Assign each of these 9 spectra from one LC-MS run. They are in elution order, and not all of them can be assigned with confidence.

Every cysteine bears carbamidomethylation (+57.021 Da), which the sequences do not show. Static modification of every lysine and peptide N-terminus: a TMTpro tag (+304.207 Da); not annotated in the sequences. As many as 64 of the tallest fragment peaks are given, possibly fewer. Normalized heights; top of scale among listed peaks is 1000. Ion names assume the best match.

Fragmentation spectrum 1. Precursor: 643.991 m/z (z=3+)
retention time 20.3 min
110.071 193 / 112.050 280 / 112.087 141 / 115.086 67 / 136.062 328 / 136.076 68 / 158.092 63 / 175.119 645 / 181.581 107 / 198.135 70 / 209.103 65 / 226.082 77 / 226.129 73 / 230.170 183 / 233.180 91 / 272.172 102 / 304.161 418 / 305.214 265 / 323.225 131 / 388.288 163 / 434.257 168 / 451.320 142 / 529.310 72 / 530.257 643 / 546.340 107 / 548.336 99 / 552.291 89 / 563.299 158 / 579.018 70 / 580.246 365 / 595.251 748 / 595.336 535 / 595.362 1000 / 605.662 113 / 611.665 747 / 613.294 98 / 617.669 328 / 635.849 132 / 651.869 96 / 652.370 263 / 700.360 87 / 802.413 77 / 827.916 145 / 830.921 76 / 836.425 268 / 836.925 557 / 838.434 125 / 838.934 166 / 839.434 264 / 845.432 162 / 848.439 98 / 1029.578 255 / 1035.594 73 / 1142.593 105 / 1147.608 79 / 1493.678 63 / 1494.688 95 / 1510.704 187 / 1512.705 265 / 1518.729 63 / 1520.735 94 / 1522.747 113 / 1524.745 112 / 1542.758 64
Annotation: [(175.119, "y1"), (304.161, "y2"), (530.257, "y4"), (434.257, "b1"), (563.299, "b2"), (700.360, "b3"), (158.092, "y1-NH3"), (613.294, "y5-H3PO4"), (651.869, "b6-H3PO4++"), (110.071, "H immonium"), (112.087, "R-NH3 immonium"), (305.214, "whole tag")]
Interpretation: EEHSKT(ph)PEER (0.95) or EEHS(ph)KTPEER (0.05)
Elemental formula: C66[13C]14H131N18[15N]4O30P
Monoisotopic mass: 1928.9490 Da

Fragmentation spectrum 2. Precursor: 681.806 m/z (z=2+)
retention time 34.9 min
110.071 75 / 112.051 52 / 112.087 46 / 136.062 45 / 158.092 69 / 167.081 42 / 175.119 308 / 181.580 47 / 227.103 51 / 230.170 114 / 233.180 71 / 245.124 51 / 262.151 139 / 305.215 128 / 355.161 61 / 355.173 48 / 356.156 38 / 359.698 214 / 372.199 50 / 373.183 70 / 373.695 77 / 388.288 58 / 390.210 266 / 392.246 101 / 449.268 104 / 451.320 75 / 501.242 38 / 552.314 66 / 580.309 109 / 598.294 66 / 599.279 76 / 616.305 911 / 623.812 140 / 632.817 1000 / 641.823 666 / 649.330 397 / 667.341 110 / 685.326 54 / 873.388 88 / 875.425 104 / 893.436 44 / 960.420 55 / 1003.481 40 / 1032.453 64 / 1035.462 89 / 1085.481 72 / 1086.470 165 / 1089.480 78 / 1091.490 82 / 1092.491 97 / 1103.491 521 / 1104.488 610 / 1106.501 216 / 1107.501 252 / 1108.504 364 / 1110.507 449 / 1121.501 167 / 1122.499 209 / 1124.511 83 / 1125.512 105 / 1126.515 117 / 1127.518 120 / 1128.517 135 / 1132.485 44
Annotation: [(175.119, "y1"), (262.151, "y2"), (390.210, "y3"), (616.305, "y5"), (392.246, "b1"), (449.268, "b2"), (580.309, "b3"), (158.092, "y1-NH3"), (245.124, "y2-NH3"), (372.199, "y3-H2O"), (373.183, "y3-NH3"), (501.242, "y4-H2O"), (598.294, "y5-H2O"), (599.279, "y5-NH3"), (685.326, "y6-H3PO4"), (873.388, "y8-H3PO4"), (649.330, "b4-H3PO4"), (875.425, "b6-H3PO4"), (1003.481, "b7-H3PO4"), (552.314, "a3"), (632.817, "parent-H3PO4++"), (355.161, "int. PEQ"), (112.087, "R-NH3 immonium"), (305.215, "whole tag")]
Interpretation: SGMS(ph)PEQSR (0.99)
Elemental formula: C45[13C]7H89N14[15N]2O22PS
Monoisotopic mass: 1361.5971 Da

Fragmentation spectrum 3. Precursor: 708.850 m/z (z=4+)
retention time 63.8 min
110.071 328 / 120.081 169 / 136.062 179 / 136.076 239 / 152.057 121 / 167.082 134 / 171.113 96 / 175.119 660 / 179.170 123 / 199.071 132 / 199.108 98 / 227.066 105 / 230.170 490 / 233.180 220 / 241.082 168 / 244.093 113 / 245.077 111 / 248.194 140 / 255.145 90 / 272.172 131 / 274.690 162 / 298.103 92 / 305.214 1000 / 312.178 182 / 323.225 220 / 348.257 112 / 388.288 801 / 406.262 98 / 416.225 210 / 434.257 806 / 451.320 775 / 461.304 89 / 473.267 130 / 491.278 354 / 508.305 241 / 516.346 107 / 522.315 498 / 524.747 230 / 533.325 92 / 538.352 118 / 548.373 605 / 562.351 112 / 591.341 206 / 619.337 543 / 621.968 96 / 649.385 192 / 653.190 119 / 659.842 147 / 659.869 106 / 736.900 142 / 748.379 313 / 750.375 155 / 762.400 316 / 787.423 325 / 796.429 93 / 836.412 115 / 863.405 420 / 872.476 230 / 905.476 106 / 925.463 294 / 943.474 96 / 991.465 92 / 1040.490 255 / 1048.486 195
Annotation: [(175.119, "y1"), (312.178, "y2"), (522.315, "y4"), (836.412, "y11++"), (434.257, "b1"), (491.278, "b2"), (619.337, "b3"), (748.379, "b4"), (863.405, "b5"), (991.465, "b6"), (1048.486, "b7"), (905.476, "b11++"), (762.400, "y7-H3PO4"), (925.463, "y8-H3PO4"), (1040.490, "y9-H3PO4"), (736.900, "y10-H3PO4++"), (787.423, "y11-H3PO4++"), (872.476, "y13-H3PO4++"), (473.267, "b2-H2O"), (406.262, "a1"), (591.341, "a3"), (171.113, "int. GL"), (227.066, "int. ED-H2O"), (244.093, "int. DQ"), (245.077, "int. ED"), (649.385, "int. TKD"), (110.071, "H immonium"), (136.076, "Y immonium"), (305.214, "whole tag")]
Interpretation: EGQEDQGLTKDYGNS(ph)PLHR (0.99)
Elemental formula: C105[13C]14H189N30[15N]4O43P
Monoisotopic mass: 2831.3736 Da
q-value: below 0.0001

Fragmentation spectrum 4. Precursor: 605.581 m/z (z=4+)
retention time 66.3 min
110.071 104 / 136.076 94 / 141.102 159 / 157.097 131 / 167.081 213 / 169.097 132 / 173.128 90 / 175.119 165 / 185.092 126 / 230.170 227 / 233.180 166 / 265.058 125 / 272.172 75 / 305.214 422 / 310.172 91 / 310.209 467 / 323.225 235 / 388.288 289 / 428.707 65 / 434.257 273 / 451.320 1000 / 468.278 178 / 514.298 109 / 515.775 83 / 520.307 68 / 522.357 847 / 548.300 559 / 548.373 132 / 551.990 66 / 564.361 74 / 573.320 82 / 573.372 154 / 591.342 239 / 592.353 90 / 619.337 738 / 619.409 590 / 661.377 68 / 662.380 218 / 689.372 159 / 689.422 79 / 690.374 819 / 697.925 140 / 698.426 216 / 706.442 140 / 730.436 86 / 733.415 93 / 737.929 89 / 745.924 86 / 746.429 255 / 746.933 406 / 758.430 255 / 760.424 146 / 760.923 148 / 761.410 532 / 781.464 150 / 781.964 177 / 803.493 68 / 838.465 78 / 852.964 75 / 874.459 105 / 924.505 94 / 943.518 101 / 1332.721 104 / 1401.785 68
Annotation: [(451.320, "y1"), (522.357, "y2"), (619.409, "y3"), (310.209, "y3++"), (706.442, "y4"), (803.493, "y5"), (697.925, "y11++"), (434.257, "b1"), (548.300, "b2"), (619.337, "b3"), (690.374, "b4"), (761.410, "b5"), (689.422, "y4-NH3"), (520.307, "a2"), (591.342, "a3"), (662.380, "a4"), (733.415, "a5"), (141.102, "int. AP-CO"), (157.097, "int. PS-CO"), (167.081, "int. PS-H2O"), (169.097, "int. AP"), (185.092, "int. PS"), (265.058, "int. PS(ph)"), (592.353, "int. PVRAPA"), (305.214, "whole tag"), (698.426, "y11++ 13C")]
Interpretation: ENAAAPS(ph)PVRAPAPSPAK (0.99)
Elemental formula: C91[13C]14H174N25[15N]4O33P
Monoisotopic mass: 2418.2918 Da
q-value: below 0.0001

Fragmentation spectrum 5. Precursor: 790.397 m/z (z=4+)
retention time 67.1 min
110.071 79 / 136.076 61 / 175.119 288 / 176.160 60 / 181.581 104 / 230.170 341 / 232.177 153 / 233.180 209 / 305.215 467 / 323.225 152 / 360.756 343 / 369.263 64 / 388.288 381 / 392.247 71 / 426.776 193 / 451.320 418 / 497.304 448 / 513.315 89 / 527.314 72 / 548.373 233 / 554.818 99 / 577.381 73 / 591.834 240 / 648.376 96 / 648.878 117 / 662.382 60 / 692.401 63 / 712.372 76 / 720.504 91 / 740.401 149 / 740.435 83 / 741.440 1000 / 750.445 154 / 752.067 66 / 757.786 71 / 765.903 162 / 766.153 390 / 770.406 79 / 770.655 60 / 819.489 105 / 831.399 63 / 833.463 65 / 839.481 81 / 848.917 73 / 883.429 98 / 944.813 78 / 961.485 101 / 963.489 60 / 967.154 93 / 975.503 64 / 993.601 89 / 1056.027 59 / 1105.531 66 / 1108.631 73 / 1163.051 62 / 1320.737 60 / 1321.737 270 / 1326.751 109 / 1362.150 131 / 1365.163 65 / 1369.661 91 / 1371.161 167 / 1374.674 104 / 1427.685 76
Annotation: [(175.119, "y1"), (720.504, "y3"), (360.756, "y3++"), (993.601, "y6"), (497.304, "y6++"), (1108.631, "y7"), (554.818, "y7++"), (712.372, "y10++"), (848.917, "y13++"), (369.263, "b1++"), (426.776, "b2++"), (527.314, "b4++"), (591.834, "b5++"), (648.376, "b6++"), (883.429, "y14-H3PO4++"), (740.401, "b8-H3PO4++"), (765.903, "parent-H3PO4++++"), (305.215, "whole tag"), (648.878, "b6++ 13C"), (766.153, "parent-H3PO4++++ 13C")]
Interpretation: KDSNELS(ph)DSAGEEDSADLKR (0.98)
Elemental formula: C109[13C]21H216N29[15N]6O52P
Monoisotopic mass: 3157.5598 Da
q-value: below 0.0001

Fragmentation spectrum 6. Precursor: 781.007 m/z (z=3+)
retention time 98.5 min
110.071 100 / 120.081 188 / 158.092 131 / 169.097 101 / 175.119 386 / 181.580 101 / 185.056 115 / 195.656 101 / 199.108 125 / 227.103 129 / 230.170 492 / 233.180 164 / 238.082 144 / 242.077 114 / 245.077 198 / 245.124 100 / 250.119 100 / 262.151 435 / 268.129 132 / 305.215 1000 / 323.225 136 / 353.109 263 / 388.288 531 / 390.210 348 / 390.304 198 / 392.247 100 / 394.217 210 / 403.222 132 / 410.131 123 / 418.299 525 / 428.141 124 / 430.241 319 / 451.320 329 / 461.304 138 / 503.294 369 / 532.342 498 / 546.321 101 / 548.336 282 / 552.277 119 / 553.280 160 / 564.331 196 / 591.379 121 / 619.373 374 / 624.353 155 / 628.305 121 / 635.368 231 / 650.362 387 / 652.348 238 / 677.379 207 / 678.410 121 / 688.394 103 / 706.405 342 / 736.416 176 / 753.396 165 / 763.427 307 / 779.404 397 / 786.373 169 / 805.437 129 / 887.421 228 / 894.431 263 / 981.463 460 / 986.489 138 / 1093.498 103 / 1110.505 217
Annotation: [(175.119, "y1"), (262.151, "y2"), (390.210, "y3"), (503.294, "y4"), (650.362, "y5"), (779.404, "y6"), (894.431, "y7"), (981.463, "y8"), (1110.505, "y9"), (418.299, "b1"), (532.342, "b2"), (619.373, "b3"), (706.405, "b4"), (763.427, "b5"), (158.092, "y1-NH3"), (245.124, "y2-NH3"), (688.394, "b4-H2O"), (390.304, "a1"), (591.379, "a3"), (678.410, "a4"), (245.077, "int. DE"), (120.081, "F immonium"), (305.215, "whole tag")]
Interpretation: INSSGES(ph)GDESDEFLQSR (0.99)
Elemental formula: C86[13C]7H147N24[15N]2O42P
Monoisotopic mass: 2340.0079 Da
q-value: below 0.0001

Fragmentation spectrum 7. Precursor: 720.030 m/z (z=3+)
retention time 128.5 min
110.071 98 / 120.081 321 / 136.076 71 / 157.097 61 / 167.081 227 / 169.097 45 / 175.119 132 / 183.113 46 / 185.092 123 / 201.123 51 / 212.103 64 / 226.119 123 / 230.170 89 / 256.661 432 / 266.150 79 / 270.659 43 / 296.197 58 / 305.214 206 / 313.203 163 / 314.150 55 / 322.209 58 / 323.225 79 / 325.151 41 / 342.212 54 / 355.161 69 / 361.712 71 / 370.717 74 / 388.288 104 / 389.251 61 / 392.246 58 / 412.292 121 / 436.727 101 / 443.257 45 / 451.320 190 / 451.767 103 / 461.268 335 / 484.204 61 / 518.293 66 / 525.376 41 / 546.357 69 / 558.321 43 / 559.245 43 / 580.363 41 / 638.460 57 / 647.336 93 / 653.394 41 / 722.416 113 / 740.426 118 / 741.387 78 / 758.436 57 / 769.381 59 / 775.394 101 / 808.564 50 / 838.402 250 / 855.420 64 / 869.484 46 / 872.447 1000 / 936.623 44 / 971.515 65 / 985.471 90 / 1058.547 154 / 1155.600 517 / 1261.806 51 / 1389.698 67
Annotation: [(175.119, "y1"), (389.251, "y3"), (518.293, "y4"), (647.336, "y5"), (775.394, "y6"), (872.447, "y7"), (436.727, "y7++"), (971.515, "y8"), (1058.547, "y9"), (1155.600, "y10"), (1389.698, "y12"), (392.246, "b1"), (559.245, "b2"), (769.381, "b4"), (855.420, "y7-NH3"), (461.268, "b2-H3PO4"), (558.321, "b3-H3PO4"), (758.436, "b5-H3PO4"), (838.402, "b5-H2O"), (985.471, "b6-H2O"), (741.387, "a4"), (157.097, "int. PS-CO"), (167.081, "int. PS-H2O"), (183.113, "int. LS-H2O"), (185.092, "int. PS"), (201.123, "int. LS"), (226.119, "int. PQ"), (355.161, "int. PQE"), (484.204, "int. PQEE"), (120.081, "F immonium"), (305.214, "whole tag")]
Interpretation: SS(ph)PLSFPSVPQEETLR (0.98)
Elemental formula: C86[13C]7H150N21[15N]2O33P
Monoisotopic mass: 2157.0680 Da
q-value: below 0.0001

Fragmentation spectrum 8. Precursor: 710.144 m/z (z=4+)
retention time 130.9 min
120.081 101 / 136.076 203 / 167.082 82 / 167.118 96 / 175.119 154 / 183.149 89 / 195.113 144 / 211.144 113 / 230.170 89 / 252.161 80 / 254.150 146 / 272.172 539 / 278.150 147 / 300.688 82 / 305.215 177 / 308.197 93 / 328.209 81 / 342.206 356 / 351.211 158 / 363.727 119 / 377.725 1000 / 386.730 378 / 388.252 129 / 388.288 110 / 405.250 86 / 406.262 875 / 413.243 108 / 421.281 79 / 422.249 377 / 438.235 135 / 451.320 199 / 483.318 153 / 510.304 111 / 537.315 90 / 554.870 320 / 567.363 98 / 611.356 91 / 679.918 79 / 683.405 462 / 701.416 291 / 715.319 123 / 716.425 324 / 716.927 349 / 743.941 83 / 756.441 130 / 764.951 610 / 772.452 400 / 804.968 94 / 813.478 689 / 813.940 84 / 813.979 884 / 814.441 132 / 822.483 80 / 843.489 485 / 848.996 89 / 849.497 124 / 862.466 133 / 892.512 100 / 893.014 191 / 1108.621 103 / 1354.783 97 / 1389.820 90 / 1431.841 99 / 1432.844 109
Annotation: [(175.119, "y1"), (272.172, "y2"), (813.940, "y15++"), (862.466, "y16++"), (406.262, "b1"), (701.416, "b4"), (772.452, "b5"), (843.489, "b6"), (537.315, "y5-H3PO4"), (1108.621, "y11-H3PO4"), (611.356, "y12-H3PO4++"), (1431.841, "y14-H3PO4"), (716.425, "y14-H3PO4++"), (764.951, "y15-H3PO4++"), (813.478, "y16-H3PO4++"), (848.996, "y17-H3PO4++"), (892.512, "y18-H3PO4++"), (683.405, "b4-H2O"), (167.118, "int. PP-CO"), (183.149, "int. PL-CO"), (195.113, "int. PP"), (211.144, "int. PL"), (308.197, "int. PPL"), (405.250, "int. PPPL"), (421.281, "int. PPLI"), (438.235, "int. PPTAA"), (305.215, "whole tag"), (716.927, "y14-H3PO4++ 13C"), (813.979, "y16-H3PO4++ 13C"), (814.441, "y15++ 13C"), (849.497, "y17-H3PO4++ 13C"), (893.014, "y18-H3PO4++ 13C"), (1432.844, "y14-H3PO4 13C")]
Interpretation: TPPTAALSAPPPLISTLGGRPVS(ph)PR (0.85) or TPPTAALSAPPPLIS(ph)TLGGRPVSPR (0.10)
Elemental formula: C118[13C]7H211N32[15N]2O38P
Monoisotopic mass: 2836.5537 Da

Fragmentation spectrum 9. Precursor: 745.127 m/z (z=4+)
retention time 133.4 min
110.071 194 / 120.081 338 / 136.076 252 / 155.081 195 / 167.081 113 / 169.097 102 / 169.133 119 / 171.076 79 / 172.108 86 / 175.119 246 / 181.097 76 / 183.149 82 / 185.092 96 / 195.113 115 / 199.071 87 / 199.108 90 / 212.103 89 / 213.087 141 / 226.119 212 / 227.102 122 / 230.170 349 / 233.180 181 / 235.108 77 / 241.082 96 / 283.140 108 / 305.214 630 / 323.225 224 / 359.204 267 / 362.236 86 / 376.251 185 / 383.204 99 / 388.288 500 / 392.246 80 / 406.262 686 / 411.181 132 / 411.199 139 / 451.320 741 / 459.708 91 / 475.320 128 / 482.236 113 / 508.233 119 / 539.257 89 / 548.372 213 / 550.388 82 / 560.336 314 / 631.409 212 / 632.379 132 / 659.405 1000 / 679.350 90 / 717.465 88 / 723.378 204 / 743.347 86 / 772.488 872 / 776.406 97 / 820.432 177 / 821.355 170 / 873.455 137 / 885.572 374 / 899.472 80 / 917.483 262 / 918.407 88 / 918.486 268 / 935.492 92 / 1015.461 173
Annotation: [(175.119, "y1"), (359.204, "y3"), (821.355, "y7"), (411.181, "y7++"), (918.407, "y8"), (459.708, "y8++"), (1015.461, "y9"), (508.233, "y9++"), (406.262, "b1"), (560.336, "b3"), (659.405, "b4"), (772.488, "b5"), (885.572, "b6"), (723.378, "y7-H3PO4"), (820.432, "y8-H3PO4"), (917.483, "y9-H3PO4"), (475.320, "a2"), (631.409, "a4"), (155.081, "int. PG"), (167.081, "int. SP-H2O"), (181.097, "int. PT-H2O"), (185.092, "int. SP"), (195.113, "int. PP"), (199.108, "int. PT"), (226.119, "int. PGA"), (283.140, "int. PGAG"), (411.199, "int. PGAGGA"), (120.081, "F immonium"), (305.214, "whole tag"), (918.486, "y9-H3PO4 13C")]
Interpretation: TPGVLLPGAGGAAGFGM(ox)TSPPPPTS(ph)PSR (0.80) or TPGVLLPGAGGAAGFGM(ox)TSPPPPT(ph)SPSR (0.10)

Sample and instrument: Sampled organism(s): Homo sapiens. Recorded for this sample: material: cortical organoids. Protein digestion was performed with trypsin. The peptide ions were fragmented by HCD; the mass spectrometer was Orbitrap Fusion Lumos.